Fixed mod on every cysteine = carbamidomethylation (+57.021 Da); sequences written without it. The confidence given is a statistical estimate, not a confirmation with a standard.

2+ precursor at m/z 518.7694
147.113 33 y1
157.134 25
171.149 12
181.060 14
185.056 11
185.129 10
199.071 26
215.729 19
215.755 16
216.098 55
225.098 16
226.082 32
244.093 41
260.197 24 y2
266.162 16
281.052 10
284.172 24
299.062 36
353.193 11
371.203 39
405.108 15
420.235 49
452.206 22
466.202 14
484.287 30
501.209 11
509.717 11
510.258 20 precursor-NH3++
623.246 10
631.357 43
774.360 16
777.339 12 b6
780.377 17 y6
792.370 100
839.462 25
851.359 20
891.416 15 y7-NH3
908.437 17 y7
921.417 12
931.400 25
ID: KQEDFELK, probability 90%
Modifications: none
Matched intensity: 15%
Bonds covered: 4 of 7
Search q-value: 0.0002
Taxon: Bos taurus
Residues whose order the peaks leave open: E3-E6

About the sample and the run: Species of origin: Bos taurus. Conditions of this sample: material: testes parenchyma. Digest: trypsin. Instrument: Q Exactive (fragmentation by HCD).